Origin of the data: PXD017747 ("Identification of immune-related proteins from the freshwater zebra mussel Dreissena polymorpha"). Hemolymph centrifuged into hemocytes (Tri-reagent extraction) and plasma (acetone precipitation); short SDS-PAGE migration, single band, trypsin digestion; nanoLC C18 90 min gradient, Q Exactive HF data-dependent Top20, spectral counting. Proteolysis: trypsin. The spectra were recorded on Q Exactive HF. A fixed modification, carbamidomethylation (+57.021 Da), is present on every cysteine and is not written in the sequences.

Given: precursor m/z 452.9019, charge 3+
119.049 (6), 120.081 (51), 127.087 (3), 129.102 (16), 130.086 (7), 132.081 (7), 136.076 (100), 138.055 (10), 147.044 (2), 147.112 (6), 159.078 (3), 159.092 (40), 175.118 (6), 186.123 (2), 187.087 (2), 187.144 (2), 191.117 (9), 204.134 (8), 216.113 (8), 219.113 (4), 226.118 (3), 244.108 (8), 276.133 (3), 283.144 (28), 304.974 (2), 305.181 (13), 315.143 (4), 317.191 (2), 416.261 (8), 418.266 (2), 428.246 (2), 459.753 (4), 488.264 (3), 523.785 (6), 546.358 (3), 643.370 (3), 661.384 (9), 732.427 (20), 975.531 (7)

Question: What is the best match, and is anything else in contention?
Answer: YFAGWADKITGK - 0.99

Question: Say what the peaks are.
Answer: 136.076 (Y immonium) | 120.081 (F immonium) | 159.092 (W immonium) | 283.144 (a2) | 732.427 (y7) | 129.102 (y1-H2O) | 305.181 (y3) | 191.117 (FA-CO internal) | 661.384 (y6) | 244.108 (GW internal) | 204.134 (y2) | 216.113 (GW-CO internal) | 130.086 (y1-NH3) | 975.531 (y9) | 147.112 (y1) | 523.785 (y10²⁺) | 219.113 (FA internal) | 459.753 (y8²⁺) | 315.143 (AGW internal) | 488.264 (y9²⁺) | 159.078 (TG internal) | 643.370 (y6-H2O) | 276.133 (FAG internal) | 546.358 (y5) | 428.246 (ADKI internal) | 186.123 (y2-H2O) | 418.266 (y4)

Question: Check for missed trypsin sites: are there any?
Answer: Missed cleavages: 1; C-terminal to K8.

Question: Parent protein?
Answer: Aldehyde dehydrogenase (DPMN_143499, A0A9D4GH85), residues 127 to 138.

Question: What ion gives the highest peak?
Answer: That's Y immonium at m/z 136.076, in other words the immonium ion of tyrosine.

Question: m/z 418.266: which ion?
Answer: The peak at m/z 418.266 comes from y4, that is, the last 4 residues (ITGK), charge 1+.